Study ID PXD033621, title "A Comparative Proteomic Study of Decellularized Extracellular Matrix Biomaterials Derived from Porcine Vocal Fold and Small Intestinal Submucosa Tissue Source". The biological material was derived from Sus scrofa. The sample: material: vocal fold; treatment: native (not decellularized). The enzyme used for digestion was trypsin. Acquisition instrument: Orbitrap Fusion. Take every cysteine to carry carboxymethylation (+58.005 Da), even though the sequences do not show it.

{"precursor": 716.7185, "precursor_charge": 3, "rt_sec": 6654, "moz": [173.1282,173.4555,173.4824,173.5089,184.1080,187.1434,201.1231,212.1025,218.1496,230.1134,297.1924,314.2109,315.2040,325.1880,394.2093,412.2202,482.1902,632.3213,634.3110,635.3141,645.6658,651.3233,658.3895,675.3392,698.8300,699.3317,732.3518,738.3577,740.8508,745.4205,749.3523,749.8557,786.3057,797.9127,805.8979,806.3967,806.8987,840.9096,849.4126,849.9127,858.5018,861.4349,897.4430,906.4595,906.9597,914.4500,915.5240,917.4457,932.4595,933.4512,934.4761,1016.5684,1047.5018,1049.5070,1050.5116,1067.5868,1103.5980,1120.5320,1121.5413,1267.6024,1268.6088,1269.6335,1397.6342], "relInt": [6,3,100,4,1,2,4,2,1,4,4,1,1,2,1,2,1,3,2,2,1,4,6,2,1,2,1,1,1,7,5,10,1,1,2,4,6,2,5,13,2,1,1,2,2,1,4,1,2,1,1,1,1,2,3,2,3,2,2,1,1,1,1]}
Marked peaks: 218.1496 y2 +AK, 658.3895 y7, 745.4205 y8 +S, 858.5018 y9 +L, 915.5240 y10 +G, 1016.5684 y11 +T, 1103.5980 y12 +S, 201.1231 b2 +TV, 314.2109 b3 +L, 861.4349 b8, 932.4595 b9 +A, 914.4500 b9-18, 173.1282 a2
Best match: TVLTSTEEALSTGLSGAVNVAK 0.99
PTMs: none | Formula: C91H158N24O35 | Calculated mass: 2147.1321 Da | Error: +0.7 ppm | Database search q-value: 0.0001 | Neutral mass: 2147.134 Da